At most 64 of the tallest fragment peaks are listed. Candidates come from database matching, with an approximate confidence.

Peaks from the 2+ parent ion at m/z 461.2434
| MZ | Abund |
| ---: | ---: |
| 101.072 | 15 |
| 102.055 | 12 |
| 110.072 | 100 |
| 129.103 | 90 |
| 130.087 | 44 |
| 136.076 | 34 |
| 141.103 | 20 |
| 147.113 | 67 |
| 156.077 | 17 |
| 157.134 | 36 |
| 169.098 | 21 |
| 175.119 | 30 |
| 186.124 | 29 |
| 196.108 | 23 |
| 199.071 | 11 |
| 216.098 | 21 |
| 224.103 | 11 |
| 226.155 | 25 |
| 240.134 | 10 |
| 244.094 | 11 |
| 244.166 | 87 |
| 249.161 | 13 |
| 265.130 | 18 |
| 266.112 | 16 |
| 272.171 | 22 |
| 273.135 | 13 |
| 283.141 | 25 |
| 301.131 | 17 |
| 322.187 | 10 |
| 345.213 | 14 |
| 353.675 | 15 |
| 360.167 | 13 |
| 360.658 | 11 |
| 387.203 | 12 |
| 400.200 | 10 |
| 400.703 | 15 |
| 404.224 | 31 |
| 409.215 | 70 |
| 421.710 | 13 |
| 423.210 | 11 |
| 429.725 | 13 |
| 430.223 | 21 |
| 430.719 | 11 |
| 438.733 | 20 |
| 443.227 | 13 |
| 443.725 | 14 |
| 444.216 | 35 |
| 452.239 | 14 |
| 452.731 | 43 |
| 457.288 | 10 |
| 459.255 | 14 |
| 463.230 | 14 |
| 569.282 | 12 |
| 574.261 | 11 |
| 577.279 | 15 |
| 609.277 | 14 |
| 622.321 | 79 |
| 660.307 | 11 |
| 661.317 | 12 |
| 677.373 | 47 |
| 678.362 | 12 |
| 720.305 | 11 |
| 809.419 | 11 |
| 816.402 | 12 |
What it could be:
1. NK[+57.0215]YNTPK - medium, 80%
2. [+57.0215]-NKYNTPK - very low, 10%
The doubt is over which residue is modified.
Assignments, taking the likeliest candidate:
147.113  y1
244.166  y2
345.213  y3
459.255  y4
622.321  y5
404.224  y6(2+)
463.230  b3
577.279  b4
129.103  y1-H2O
130.087  y1-NH3
226.155  y2-H2O
283.141  b2-NH3
660.307  b5-H2O
272.171  a2
452.239  prec-H2O(2+)
452.731  prec-NH3(2+)
136.076  immonium Y

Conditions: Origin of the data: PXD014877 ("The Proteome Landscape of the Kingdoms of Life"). The sample: organism: Gallus gallus; fraction: high-pH fraction 7. Proteins were proteolysed with trypsin. Note that the data were acquired on Q Exactive with HCD fragmentation.